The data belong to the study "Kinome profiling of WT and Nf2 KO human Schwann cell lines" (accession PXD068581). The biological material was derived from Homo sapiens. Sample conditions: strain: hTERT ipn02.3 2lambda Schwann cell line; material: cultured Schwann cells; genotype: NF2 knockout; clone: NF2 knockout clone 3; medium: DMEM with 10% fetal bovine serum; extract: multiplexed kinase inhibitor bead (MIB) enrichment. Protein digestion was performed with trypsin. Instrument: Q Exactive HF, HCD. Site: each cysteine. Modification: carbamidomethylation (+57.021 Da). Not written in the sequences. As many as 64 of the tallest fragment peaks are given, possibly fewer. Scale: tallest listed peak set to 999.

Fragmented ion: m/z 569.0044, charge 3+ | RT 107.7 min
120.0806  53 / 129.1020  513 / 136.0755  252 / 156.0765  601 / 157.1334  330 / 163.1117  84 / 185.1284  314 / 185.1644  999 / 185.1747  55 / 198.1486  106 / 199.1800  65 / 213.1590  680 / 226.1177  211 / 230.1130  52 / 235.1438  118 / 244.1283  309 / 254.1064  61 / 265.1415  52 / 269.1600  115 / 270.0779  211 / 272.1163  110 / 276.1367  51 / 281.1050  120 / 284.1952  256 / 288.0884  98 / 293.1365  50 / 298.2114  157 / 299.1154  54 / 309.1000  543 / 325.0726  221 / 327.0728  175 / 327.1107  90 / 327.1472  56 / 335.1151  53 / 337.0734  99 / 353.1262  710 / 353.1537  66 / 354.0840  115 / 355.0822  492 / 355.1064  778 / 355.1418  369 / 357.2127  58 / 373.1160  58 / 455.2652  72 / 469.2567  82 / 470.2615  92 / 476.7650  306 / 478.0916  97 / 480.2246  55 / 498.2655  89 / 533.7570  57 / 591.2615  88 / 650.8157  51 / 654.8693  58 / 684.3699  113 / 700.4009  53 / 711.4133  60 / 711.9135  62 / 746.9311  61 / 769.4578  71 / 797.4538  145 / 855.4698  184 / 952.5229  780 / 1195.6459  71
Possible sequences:
1. VLALLDKPPFLTQLH [99%]
Calculated mass: 1703.9974 Da; Error: -3.5 ppm; Explained intensity: 38%; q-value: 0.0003; Protein match: Protein kinase C alpha type (PRKCA, P17252); Position in protein: 390-404; Specificity: one end was not made by the enzyme; Stretches of unproven order: V1-L2, D6-K7, P9-L11, T12-Q13
Identified fragments: [(120.08, "imm. F"), (156.08, "y1"), (185.16, "a2"), (213.16, "b2"), (269.16, "y2"), (284.20, "b3"), (298.21, "internal LAL"), (357.21, "internal LDK"), (455.27, "internal PPFL"), (476.77, "y8++"), (498.27, "y4"), (654.87, "y11++"), (684.37, "internal PPFLTQ"), (700.40, "internal PFLTQL"), (711.41, "y12++"), (711.91, "y12++ M+1"), (746.93, "y13++"), (855.47, "y7"), (952.52, "y8"), (1195.65, "y10")]